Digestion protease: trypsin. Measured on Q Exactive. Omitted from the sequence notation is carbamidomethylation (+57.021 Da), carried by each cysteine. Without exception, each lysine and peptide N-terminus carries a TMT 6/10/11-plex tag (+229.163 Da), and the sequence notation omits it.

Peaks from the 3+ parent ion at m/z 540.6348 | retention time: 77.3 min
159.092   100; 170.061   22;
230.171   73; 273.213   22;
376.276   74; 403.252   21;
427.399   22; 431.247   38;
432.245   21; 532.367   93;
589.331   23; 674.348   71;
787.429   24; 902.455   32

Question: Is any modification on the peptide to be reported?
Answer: No, none.

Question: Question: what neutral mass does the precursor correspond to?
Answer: From (m/z − 1.00728) × 3 we get 1618.883 Da.

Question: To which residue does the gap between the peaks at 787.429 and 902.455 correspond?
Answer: The peaks are 115.026 apart, matching aspartate (D) with residue mass 115.027.

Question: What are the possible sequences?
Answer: {"NSWGLDWGVK": "very high, 99%"}

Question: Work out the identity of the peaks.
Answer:
376.276,y1+
532.367,y3+
431.247,b2+
674.348,b4+
787.429,b5+
902.455,b6+
403.252,a2+
589.331,a3+
159.092,imm W
230.171,intact tag

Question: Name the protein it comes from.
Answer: Cathepsin L.1 isoform X1 (ctsl.1, A0A8M2B577), residues 301 to 310.